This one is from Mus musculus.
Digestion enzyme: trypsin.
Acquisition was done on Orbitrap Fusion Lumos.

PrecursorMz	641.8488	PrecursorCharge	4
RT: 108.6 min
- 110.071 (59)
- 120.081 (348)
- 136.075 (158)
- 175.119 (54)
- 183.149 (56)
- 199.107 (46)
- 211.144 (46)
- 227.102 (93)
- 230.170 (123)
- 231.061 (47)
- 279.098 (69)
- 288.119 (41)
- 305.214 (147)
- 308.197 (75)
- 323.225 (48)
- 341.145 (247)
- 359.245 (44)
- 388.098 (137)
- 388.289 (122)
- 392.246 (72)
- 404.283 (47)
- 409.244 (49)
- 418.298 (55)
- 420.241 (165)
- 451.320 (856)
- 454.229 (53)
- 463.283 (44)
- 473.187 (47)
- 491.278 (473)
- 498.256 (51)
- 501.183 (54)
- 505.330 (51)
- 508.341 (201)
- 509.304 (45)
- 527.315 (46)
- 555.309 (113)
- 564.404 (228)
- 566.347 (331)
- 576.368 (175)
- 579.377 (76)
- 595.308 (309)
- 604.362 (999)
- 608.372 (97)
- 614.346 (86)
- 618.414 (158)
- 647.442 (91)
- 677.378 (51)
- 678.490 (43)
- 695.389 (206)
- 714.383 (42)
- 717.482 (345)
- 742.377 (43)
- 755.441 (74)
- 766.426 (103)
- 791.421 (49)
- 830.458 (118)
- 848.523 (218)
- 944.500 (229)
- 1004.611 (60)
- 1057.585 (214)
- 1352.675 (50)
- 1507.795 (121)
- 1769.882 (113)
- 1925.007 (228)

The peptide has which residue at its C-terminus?
K, lysine.

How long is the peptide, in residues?
18 amino acid residues.

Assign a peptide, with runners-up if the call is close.
[TMTpro]-DAIPENLPPLTADFAEDK[TMTpro]
Confidence in the match: 99%

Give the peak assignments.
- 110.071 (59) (?)
- 120.081 (348) (F immonium)
- 136.075 (158) (?)
- 175.119 (54) (?)
- 183.149 (56) (int IP-CO)
- 199.107 (46) (int PE-CO)
- 211.144 (46) (int IP)
- 227.102 (93) (int PE)
- 230.170 (123) (?)
- 231.061 (47) (?)
- 279.098 (69) (?)
- 288.119 (41) (int TAD)
- 305.214 (147) (intact tag)
- 308.197 (75) (int LPP)
- 323.225 (48) (?)
- 341.145 (247) (int PEN)
- 359.245 (44) (?)
- 388.098 (137) (?)
- 388.289 (122) (?)
- 392.246 (72) (a1)
- 404.283 (47) (?)
- 409.244 (49) (int PPLT)
- 418.298 (55) (?)
- 420.241 (165) (b1)
- 451.320 (856) (y1)
- 454.229 (53) (int IPEN)
- 463.283 (44) (a2)
- 473.187 (47) (?)
- 491.278 (473) (b2)
- 498.256 (51) (int PLTAD)
- 501.183 (54) (?)
- 505.330 (51) (?)
- 508.341 (201) (?)
- 509.304 (45) (?)
- 527.315 (46) (?)
- 555.309 (113) (?)
- 564.404 (228) (?)
- 566.347 (331) (y2)
- 576.368 (175) (a3)
- 579.377 (76) (?)
- 595.308 (309) (int PPLTAD)
- 604.362 (999) (b3)
- 608.372 (97) (?)
- 614.346 (86) (?)
- 618.414 (158) (?)
- 647.442 (91) (?)
- 677.378 (51) (y3-H2O)
- 678.490 (43) (?)
- 695.389 (206) (y3)
- 714.383 (42) (?)
- 717.482 (345) (?)
- 742.377 (43) (?)
- 755.441 (74) (?)
- 766.426 (103) (y4)
- 791.421 (49) (?)
- 830.458 (118) (b5)
- 848.523 (218) (?)
- 944.500 (229) (b6)
- 1004.611 (60) (?)
- 1057.585 (214) (b7)
- 1352.675 (50) (?)
- 1507.795 (121) (y11)
- 1769.882 (113) (?)
- 1925.007 (228) (?)

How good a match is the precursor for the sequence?
Since the calculated m/z is 641.8489, the error works out to -0.2 ppm.